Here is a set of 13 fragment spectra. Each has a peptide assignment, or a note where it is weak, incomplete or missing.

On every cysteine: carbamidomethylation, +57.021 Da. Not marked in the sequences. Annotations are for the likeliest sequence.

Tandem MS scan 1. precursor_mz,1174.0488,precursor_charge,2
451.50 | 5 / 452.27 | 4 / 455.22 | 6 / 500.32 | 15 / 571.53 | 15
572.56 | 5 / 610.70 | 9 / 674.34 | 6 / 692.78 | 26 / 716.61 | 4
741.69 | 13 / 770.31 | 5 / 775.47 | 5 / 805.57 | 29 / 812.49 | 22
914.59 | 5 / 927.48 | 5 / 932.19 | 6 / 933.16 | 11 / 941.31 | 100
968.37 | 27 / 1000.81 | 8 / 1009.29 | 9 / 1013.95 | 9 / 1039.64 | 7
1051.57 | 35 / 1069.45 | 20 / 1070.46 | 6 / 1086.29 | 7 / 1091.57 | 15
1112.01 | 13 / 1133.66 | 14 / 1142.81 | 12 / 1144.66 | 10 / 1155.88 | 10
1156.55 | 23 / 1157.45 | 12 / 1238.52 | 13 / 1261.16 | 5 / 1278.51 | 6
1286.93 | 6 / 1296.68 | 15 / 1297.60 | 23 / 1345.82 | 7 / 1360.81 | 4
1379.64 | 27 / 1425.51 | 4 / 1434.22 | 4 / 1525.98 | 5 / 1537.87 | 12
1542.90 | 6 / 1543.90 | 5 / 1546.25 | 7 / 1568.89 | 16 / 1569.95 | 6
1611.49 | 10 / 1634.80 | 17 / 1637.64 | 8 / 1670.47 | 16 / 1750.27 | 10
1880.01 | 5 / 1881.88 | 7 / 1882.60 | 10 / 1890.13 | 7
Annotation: 451.50 y3, 805.57 y6, 968.37 y7, 1069.45 y8, 1296.68 y10, 1568.89 y12, 941.31 y15^2+, 1051.57 b9, 1278.51 b11, 1379.64 b12, 1542.90 b13, 674.34 y5-H2O, 932.19 y15-H2O^2+, 1637.64 b14-H2O, 1880.01 b16-NH3, 1070.46 y8 isotope, 1543.90 b13 isotope, 1569.95 y12 isotope
Top candidate: GFFDPNTE(me)ENLTYLQLM(ox)ER (likely, 75%); alternatively GFFDPNTEE(me)NLTYLQLM(ox)ER (unlikely, 10%)
These differ only in where the modification sits.
Protein match: Plectin (PLEC, Q15149)

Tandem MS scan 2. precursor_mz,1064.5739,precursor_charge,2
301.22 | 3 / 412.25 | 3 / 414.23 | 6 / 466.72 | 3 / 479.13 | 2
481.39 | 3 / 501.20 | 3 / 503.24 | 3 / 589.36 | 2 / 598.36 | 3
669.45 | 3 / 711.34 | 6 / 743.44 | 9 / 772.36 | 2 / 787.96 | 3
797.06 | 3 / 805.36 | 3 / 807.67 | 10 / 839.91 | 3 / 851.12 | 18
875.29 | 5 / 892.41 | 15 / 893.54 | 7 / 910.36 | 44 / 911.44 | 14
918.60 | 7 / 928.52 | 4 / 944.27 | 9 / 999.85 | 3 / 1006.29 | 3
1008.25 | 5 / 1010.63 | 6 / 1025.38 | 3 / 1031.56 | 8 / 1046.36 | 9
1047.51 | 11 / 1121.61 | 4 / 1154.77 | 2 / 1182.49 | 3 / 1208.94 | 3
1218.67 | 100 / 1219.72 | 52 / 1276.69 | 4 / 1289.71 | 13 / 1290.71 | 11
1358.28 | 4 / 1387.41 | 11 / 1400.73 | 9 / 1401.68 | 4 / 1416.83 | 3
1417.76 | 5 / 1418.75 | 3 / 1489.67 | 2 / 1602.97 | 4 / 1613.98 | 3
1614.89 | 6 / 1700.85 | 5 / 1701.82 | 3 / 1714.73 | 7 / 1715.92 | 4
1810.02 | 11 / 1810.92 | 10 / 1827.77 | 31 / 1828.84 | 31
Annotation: 414.23 y4, 1121.61 y12, 1218.67 y13, 1289.71 y14, 1417.76 y15, 1613.98 y17, 807.67 y17^2+, 1700.85 y18, 851.12 y18^2+, 944.27 y20^2+, 711.34 b7, 910.36 b9, 1714.73 b18, 1827.77 b19, 1400.73 y15-NH3, 892.41 b9-H2O, 1810.02 b19-H2O, 893.54 b9-H2O isotope, 911.44 b9 isotope, 1219.72 y13 isotope, 1290.71 y14 isotope, 1401.68 y15-NH3 isotope, 1418.75 y15 isotope, 1701.82 y18 isotope, 1715.92 b18 isotope, 1828.84 b19 isotope
Top candidate: (ac)-AQSVSPVQAPPPGGSAQLLPGK (unlikely, 35%); alternatively something else (likely, 65%)

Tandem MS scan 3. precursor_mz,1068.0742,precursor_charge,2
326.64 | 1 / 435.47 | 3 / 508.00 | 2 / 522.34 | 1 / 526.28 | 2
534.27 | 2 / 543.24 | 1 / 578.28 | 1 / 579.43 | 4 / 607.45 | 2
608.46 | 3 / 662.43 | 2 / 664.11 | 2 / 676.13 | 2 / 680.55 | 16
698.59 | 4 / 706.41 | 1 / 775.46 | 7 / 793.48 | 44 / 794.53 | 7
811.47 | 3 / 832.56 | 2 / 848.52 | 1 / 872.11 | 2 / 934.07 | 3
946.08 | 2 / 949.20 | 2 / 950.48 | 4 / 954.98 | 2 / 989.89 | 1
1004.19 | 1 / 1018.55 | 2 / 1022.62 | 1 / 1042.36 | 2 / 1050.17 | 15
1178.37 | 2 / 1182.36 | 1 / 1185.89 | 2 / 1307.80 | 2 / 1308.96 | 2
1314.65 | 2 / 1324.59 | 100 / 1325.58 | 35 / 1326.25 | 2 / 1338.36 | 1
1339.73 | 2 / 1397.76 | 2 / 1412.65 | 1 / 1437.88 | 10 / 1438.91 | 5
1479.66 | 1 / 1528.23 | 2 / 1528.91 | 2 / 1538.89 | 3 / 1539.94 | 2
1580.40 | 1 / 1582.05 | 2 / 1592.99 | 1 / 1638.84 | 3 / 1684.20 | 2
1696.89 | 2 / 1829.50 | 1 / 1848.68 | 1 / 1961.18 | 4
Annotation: 435.47 y3, 607.45 y5, 950.48 y8, 1324.59 y11, 1437.88 y12, 1538.89 y13, 1696.89 y15, 934.07 y17^2+, 698.59 b7, 811.47 b8, 1528.91 b14, 1961.18 b18, 1307.80 y11-NH3, 579.43 b6-H2O, 680.55 b7-H2O, 793.48 b8-H2O, 1582.05 b15-H2O, 794.53 b8-H2O isotope, 1308.96 y11-NH3 isotope, 1325.58 y11 isotope, 1438.91 y12 isotope, 1539.94 y13 isotope
Top candidate: (ac)-LIGLSATLPNYEDVATFLR (likely, 80%); alternatively something else (unlikely, 20%)

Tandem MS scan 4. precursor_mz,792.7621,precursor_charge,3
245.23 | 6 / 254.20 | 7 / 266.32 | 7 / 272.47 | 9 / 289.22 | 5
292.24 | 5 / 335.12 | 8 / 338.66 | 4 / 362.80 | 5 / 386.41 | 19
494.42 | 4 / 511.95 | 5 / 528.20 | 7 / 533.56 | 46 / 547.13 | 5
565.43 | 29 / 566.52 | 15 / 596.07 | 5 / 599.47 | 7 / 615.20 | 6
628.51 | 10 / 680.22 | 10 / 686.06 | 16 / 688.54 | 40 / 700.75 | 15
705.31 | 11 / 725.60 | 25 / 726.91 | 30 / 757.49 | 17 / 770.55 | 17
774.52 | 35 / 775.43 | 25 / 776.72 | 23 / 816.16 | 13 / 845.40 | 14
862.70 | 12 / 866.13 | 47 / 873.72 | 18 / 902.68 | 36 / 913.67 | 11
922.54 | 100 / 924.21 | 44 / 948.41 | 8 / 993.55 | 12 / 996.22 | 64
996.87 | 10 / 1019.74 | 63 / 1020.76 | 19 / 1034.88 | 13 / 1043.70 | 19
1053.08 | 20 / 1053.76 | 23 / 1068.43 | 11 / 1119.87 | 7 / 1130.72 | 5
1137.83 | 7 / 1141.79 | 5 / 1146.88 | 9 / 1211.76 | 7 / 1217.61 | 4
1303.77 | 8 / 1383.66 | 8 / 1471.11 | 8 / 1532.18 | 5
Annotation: 272.47 y2, 386.41 y3, 533.56 y4, 1034.88 y9, 680.22 y12^2+, 845.40 y15^2+, 688.54 b6, 615.20 b11^2+, 700.75 b13^2+, 1471.11 b14, 866.13 b16^2+, 922.54 b17^2+, 996.22 b18^2+, 1053.08 b19^2+, 254.20 y2-H2O, 628.51 y5-H2O, 776.72 y6-NH3, 1211.76 b11-NH3, 726.91 b14-H2O^2+, 913.67 b17-H2O^2+
Top candidate: (+26)-TFEGNLTTKPINGAIFIFNPR (likely, 80%); alternatively something else (unlikely, 20%)

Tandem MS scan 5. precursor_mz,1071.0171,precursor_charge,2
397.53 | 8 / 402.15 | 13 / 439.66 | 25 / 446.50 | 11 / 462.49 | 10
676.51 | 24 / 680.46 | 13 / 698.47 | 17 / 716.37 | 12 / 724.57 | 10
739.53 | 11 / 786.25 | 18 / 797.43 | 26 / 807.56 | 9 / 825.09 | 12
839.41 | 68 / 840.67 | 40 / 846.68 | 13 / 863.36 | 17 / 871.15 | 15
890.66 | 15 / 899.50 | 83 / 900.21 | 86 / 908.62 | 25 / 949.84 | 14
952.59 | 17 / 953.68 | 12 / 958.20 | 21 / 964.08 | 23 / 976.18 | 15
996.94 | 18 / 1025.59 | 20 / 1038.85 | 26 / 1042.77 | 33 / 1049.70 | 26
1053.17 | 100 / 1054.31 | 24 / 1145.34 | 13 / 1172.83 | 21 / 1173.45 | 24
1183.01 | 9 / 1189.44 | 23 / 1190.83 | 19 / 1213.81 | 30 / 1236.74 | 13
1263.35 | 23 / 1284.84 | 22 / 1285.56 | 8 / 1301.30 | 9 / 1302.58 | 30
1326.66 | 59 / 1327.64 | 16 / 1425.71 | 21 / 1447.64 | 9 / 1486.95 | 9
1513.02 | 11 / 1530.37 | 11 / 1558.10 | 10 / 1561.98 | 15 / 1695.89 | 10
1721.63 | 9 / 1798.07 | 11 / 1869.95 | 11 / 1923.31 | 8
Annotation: 839.41 y6, 952.59 y7, 1213.81 y9, 1326.66 y10, 1425.71 y11, 899.50 y14^2+, 964.08 y15^2+, 716.37 b6, 1189.44 b10, 1302.58 b11, 1695.89 b14, 797.43 b7-H2O, 1285.56 b11-NH3, 1447.64 b12-H2O, 953.68 y7 isotope, 1327.64 y10 isotope
Top candidate: (ac)-ATEPQM(ox)VLFNLYDDWLK (likely, 80%); alternatively something else (unlikely, 20%)

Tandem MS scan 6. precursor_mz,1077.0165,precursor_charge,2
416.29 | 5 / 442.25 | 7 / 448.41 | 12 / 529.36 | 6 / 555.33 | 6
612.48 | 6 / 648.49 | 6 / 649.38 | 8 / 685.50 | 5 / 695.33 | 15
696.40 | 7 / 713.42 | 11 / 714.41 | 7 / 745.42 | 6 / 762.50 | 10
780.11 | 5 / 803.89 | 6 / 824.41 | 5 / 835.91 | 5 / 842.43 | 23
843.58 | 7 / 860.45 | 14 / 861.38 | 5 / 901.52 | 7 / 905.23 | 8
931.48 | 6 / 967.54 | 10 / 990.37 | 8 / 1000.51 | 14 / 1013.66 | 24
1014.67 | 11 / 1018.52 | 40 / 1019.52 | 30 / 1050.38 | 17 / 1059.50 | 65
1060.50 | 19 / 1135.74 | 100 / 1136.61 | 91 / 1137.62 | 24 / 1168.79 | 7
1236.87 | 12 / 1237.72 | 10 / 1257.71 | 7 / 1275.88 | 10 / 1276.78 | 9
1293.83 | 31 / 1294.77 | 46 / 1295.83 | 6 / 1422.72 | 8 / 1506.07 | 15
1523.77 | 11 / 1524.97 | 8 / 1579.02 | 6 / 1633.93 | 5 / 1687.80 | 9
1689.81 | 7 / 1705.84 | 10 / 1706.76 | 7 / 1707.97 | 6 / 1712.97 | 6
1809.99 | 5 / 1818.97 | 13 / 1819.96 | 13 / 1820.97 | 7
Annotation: 448.41 y4, 648.49 y6, 967.54 y9, 1135.74 y11, 1236.87 y12, 1293.83 y13, 1422.72 y14, 1523.77 y15, 762.50 y15^2+, 442.25 b5, 529.36 b6, 860.45 b9, 1018.52 b11, 1705.84 b18, 1818.97 b19, 1275.88 y13-H2O, 1809.99 y18-NH3, 905.23 y18-H2O^2+, 612.48 b7-H2O, 713.42 b8-H2O, 842.43 b9-H2O, 1000.51 b11-H2O, 1687.80 b18-H2O, 843.58 b9-H2O isotope, 861.38 b9 isotope, 1019.52 b11 isotope, 1136.61 y11 isotope, 1237.72 y12 isotope, 1706.76 b18 isotope, 1819.96 b19 isotope
Top candidate: (+26)-AASADSTTEGTPADGFTVLSTK (probable, 85%); alternatively something else (unlikely, 15%)
Modified residues: an acetaldehyde adduct on the N-terminus
Protein match: Core histone macro-H2A.1 (MACROH2A1, O75367)

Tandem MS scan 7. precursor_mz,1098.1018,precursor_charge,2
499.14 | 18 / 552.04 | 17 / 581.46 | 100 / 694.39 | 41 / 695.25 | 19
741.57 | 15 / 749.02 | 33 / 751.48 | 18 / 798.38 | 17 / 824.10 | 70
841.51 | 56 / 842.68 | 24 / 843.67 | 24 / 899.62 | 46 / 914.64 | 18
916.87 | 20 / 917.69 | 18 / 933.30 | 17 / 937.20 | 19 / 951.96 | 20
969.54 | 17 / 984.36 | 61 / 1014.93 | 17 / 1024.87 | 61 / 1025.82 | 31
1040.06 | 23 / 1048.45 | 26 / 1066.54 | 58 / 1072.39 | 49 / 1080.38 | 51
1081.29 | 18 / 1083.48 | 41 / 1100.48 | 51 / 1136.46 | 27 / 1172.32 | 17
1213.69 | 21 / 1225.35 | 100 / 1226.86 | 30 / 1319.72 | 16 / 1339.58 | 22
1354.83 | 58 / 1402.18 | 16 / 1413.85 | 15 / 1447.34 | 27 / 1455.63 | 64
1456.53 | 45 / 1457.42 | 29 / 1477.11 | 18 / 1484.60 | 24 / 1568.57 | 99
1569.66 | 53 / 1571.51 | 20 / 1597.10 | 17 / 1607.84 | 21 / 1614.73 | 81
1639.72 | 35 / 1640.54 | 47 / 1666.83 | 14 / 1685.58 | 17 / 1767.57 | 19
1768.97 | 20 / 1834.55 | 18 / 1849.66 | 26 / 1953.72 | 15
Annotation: 581.46 y5, 694.39 y6, 984.36 y8, 1225.35 y10, 1455.63 y12, 1568.57 y13, 1639.72 y14, 1953.72 y17, 1083.48 b10, 1614.73 b14, 1484.60 b13-NH3, 841.51 y7 or b8, 1354.83 y11 or b12, 695.25 y6 isotope, 1456.53 y12 isotope, 1569.66 y13 isotope
Top candidate: LQSVQALTEIQE(me)FISFISK (probable, 90%)
Modified residues: methylation on E12
Molecular formula: C101H163N23O31
Protein match: DNA-dependent protein kinase catalytic subunit (PRKDC, P78527)

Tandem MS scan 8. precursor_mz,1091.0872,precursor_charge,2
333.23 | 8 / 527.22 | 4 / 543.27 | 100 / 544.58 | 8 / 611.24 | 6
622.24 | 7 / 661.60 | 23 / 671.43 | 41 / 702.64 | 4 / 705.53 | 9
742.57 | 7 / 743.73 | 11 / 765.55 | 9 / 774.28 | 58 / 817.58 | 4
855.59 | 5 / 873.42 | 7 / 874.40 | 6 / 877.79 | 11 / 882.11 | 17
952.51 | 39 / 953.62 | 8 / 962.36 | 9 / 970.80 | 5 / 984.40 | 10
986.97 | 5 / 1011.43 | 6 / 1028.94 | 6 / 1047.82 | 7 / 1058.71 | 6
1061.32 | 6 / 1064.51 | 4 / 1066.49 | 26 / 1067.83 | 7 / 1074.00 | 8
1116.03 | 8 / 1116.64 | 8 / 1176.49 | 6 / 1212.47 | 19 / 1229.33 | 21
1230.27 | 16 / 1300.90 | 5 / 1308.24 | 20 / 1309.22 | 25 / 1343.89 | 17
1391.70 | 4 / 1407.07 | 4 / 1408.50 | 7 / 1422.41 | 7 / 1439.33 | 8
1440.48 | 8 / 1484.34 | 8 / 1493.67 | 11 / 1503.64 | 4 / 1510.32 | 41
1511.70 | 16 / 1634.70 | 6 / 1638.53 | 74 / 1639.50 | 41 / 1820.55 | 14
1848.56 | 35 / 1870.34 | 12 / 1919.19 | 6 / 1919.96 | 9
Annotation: 333.23 y3, 543.27 y5, 671.43 y6, 952.51 y9, 1066.49 y10, 817.58 y15^2+, 882.11 y16^2+, 774.28 b6, 873.42 b7, 1229.33 b10, 1638.53 b14, 1919.96 b17, 1176.49 y11-H2O, 1503.64 y14-NH3, 1212.47 b10-NH3, 1422.41 b12-NH3, 1493.67 b13-NH3, 953.62 y9 isotope, 1230.27 b10 isotope, 1639.50 b14 isotope
Top candidate: (+26)-TYQELLVNQNPIAQPLASR (probable, 90%)
Modified residues: an acetaldehyde adduct on the N-terminus
Protein match: H/ACA ribonucleoprotein complex subunit 2 (NHP2, Q9NX24)

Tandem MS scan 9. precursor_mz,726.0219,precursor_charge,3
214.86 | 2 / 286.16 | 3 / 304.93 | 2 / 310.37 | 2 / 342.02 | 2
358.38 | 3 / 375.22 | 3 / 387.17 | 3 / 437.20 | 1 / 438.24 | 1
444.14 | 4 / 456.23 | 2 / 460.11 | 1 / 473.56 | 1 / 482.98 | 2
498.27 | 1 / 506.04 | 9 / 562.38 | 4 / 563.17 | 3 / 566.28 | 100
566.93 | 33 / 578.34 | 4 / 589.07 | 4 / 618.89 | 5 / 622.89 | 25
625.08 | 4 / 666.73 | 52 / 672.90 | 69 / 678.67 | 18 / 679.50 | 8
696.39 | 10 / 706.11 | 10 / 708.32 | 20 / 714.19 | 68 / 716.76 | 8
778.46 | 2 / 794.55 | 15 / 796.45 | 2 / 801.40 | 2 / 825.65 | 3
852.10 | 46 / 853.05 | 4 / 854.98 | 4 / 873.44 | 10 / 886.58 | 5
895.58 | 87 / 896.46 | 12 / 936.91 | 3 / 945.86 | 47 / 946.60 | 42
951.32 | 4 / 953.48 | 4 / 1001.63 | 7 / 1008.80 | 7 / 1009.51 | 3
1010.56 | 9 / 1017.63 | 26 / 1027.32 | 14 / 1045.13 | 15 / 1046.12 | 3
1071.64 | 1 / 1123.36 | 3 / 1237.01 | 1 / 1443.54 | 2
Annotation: no ion series assigned
Top candidate: not identified

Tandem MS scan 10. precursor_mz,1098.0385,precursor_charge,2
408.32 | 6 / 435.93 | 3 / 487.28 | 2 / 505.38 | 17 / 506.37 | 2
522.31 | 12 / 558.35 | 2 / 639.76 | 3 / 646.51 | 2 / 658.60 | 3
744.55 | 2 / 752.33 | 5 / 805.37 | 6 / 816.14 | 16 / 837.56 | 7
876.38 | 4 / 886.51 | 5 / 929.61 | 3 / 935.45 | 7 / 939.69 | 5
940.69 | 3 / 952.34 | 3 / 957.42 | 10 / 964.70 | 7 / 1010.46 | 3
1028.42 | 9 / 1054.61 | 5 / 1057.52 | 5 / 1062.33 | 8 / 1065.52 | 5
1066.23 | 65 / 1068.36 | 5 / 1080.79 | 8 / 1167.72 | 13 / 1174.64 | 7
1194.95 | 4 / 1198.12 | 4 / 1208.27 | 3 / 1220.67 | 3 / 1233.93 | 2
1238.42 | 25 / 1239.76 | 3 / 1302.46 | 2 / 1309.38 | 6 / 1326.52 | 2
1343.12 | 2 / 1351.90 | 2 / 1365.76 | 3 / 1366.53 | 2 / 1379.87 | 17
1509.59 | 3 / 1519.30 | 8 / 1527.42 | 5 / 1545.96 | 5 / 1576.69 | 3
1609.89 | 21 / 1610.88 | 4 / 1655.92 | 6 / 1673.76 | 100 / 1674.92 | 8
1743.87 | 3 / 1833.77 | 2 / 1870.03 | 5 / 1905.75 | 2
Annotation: 816.14 y6, 1028.42 y8, 1238.42 y10, 1576.69 y14, 1673.76 y15, 837.56 y15^2+, 1870.03 y17, 935.45 y17^2+, 522.31 b6, 886.51 b10, 957.42 b11, 1054.61 b12, 1167.72 b13, 1379.87 b15, 1905.75 b19, 1010.46 y8-H2O, 505.38 b6-NH3, 1674.92 y15 isotope
Top candidate: GPGNPVPGPLAPLPDYM(ox)SEE(me)K (possible, 60%); alternatively GPGNPVPGPLAPLPDYM(ox)SE(me)EK (unlikely, 25%); alternatively something else (unlikely, 15%)
These differ only in where the modification sits.
Protein match: Pre-mRNA-processing-splicing factor 8 (PRPF8, Q6P2Q9)

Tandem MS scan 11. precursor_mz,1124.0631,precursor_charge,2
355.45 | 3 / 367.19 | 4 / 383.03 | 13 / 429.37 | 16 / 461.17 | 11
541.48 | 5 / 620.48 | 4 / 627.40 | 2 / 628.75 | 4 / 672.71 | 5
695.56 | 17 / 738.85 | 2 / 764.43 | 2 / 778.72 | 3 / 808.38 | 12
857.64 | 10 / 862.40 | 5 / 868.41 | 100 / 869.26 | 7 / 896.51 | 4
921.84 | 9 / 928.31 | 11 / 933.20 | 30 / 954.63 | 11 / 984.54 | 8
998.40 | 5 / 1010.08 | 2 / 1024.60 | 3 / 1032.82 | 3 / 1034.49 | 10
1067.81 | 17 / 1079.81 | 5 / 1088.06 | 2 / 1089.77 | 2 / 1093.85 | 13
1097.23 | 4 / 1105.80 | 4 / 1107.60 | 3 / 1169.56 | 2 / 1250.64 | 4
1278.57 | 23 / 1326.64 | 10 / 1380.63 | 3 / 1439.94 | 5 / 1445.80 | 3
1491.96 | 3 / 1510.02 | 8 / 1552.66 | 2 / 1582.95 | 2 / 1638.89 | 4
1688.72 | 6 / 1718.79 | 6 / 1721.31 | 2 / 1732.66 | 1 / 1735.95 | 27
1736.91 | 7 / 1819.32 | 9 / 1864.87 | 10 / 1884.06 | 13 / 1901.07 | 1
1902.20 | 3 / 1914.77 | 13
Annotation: 695.56 y6, 808.38 y7, 1105.80 y10, 1735.95 y16, 868.41 y16^2+, 1864.87 y17, 933.20 y17^2+, 383.03 b4, 1326.64 b13, 1439.94 b14, 1552.66 b15, 1901.07 b18, 1250.64 y11-H2O, 1718.79 y16-NH3, 1884.06 b18-NH3, 1736.91 y16 isotope
Top candidate: (+26)-DAGIEPGPDTYLALLNAYAEK (unlikely, 35%); alternatively something else (likely, 65%)

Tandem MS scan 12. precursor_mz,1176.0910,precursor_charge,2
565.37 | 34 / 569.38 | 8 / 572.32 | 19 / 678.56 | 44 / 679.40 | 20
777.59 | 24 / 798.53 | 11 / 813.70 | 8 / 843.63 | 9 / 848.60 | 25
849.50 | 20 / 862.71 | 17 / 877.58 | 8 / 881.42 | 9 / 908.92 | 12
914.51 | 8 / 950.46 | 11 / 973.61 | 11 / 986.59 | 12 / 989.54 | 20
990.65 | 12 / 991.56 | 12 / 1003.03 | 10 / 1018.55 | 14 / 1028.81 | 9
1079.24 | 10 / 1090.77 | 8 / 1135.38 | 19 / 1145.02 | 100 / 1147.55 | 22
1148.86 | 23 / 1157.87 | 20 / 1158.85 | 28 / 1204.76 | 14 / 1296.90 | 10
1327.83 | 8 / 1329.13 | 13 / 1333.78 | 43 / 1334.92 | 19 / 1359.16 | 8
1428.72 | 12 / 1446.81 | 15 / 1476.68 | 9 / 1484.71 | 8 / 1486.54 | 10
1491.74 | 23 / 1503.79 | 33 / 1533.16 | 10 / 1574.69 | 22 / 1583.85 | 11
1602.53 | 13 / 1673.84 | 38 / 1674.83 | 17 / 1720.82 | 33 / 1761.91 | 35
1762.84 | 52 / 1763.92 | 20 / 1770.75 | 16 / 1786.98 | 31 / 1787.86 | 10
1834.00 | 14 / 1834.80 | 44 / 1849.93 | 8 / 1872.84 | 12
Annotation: 565.37 y5, 678.56 y6, 777.59 y7, 848.60 y8, 1204.76 y11, 1333.78 y12, 1446.81 y13, 1761.91 y16, 1018.55 b9, 1147.55 b10, 1503.79 b13, 1574.69 b14, 1673.84 b15, 1786.98 b16, 572.32 b5-H2O, 877.58 a8, 679.40 y6 isotope, 1334.92 y12 isotope, 1674.83 b15 isotope, 1787.86 b16 isotope
Top candidate: (+26)-QGQYSPM(ox)AIEEQVAVIYAGVR (unlikely, 35%); alternatively something else (likely, 65%)

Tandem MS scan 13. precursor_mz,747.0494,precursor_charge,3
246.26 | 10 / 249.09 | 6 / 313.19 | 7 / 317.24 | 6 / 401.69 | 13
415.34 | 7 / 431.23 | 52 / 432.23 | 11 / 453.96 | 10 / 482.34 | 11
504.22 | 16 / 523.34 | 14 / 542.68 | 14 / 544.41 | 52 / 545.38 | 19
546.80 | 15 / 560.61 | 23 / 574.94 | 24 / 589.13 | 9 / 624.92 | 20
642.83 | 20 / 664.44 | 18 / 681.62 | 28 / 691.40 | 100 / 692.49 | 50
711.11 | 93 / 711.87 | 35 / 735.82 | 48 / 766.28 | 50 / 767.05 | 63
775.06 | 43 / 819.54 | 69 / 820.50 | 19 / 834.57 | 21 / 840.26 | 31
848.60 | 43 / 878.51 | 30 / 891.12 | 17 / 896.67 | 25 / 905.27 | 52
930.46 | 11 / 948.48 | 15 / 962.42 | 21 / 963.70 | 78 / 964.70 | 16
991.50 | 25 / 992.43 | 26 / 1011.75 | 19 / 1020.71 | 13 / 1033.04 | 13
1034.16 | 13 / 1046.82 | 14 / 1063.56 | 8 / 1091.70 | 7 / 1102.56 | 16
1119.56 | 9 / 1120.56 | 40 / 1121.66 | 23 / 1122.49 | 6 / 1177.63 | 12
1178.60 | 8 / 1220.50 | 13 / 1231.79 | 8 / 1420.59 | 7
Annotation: no ion series assigned
Top candidate: none found

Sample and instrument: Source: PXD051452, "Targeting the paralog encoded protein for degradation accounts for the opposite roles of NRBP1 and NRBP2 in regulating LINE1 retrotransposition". Taxonomy: Homo sapiens. Digestion enzyme: trypsin. Fragment masses are of low resolution, good to about 0.5 m/z.